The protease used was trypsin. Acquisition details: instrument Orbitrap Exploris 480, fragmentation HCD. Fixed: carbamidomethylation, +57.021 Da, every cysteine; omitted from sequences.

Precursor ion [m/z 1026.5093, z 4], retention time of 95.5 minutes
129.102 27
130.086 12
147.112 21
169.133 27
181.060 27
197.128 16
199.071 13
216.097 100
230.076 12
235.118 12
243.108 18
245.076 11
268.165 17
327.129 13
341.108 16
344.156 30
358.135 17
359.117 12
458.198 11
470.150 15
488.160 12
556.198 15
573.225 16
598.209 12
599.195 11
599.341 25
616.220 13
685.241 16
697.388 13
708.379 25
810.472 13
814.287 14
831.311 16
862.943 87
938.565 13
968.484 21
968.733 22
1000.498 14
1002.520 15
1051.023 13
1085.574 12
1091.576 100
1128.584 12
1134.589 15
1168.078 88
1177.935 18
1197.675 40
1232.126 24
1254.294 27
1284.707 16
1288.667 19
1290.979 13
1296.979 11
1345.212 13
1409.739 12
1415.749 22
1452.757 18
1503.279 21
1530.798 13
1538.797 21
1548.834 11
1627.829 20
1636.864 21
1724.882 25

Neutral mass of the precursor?
4102.008 Da; that is (m/z − 1.00728) times 4.

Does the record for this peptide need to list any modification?
The answer is no.

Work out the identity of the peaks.
y1 = 147.112 | y9 = 1197.675 | y9 2+ = 599.341 | y10 = 1284.707 | y11 = 1415.749 | y11 2+ = 708.379 | y13 = 1627.829 | y14 = 1724.882 | y14 2+ = 862.943 | y17 2+ = 1000.498 | y18 2+ = 1051.023 | y20 2+ = 1168.078 | y21 2+ = 1232.126 | y22 2+ = 1288.667 | y23 2+ = 1345.212 | y25 2+ = 1452.757 | y26 2+ = 1503.279 | y26 3+ = 1002.520 | y27 2+ = 1538.797 | y29 2+ = 1636.864 | y29 3+ = 1091.576 | y30 3+ = 1134.589 | b2 = 216.097 | b3 = 344.156 | b4 = 458.198 | b5 = 573.225 | b7 = 831.311 | y1-H2O = 129.102 | y1-NH3 = 130.086 | b2-NH3 = 199.071 | b3-NH3 = 327.129 | b5-NH3 = 556.198 | b6-NH3 = 685.241 | b7-NH3 = 814.287 | int PV-CO = 169.133 | int PV = 197.128 | int ND = 230.076 | int PH = 235.118 | int QN = 243.108 | int DE = 245.076 | int PVA = 268.165 | int NDE-H2O = 341.108 | int QND = 358.135 | int NDE = 359.117 | int NDEE = 488.160

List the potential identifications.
{"SQQNDEEPVATSQLLKPHTTSSPPDMSPFFLRQYVK": 0.99}

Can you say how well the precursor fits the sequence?
By calculation the m/z is 1026.5099, which means an error of -0.6 ppm.